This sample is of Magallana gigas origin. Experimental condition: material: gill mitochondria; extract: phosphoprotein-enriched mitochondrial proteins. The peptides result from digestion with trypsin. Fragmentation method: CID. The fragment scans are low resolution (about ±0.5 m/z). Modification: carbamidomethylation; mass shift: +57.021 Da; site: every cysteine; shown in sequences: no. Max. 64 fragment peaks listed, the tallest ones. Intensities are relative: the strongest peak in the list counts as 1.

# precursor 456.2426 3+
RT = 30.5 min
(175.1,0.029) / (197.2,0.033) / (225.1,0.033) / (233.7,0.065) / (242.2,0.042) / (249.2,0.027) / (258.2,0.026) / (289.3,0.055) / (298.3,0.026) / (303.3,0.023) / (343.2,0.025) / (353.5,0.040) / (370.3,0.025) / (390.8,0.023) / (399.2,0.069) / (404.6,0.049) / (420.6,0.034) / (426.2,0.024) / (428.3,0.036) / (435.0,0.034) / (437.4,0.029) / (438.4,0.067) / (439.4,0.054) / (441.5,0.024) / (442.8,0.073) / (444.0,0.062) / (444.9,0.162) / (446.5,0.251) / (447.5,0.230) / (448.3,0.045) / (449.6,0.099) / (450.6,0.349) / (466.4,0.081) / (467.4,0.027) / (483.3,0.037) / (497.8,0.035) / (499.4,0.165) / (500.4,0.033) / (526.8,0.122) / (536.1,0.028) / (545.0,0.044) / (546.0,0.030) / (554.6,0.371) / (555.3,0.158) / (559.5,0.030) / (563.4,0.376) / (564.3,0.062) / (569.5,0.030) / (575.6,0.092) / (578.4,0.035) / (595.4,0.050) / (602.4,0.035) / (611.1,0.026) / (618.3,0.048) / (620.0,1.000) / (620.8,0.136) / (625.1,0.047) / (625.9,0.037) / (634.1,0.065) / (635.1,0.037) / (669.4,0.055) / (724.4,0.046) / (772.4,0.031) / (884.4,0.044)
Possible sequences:
- KLQLCEEYKR (confidence 99%)
PTMs: only the fixed ones | Chemical formula: C59H99N17O18S | Calculated mass: 1365.7075 Da | Error: -1.1 ppm | Intensity explained: 40% | Cleavages seen: 9 of 9 | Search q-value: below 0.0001 | Measured neutral mass: 1365.706 Da
What each peak is: 620.0 (y9++) | 563.4 (y8++) | 450.6 (parent-H2O+++) | 499.4 (y7++) | 466.4 (y3) | 595.4 (y4) | 724.4 (y5) | 483.3 (b4) | 772.4 (b6) | 175.1 (y1) | 467.4 (y3 isotope) | 370.3 (b3) | 303.3 (y2)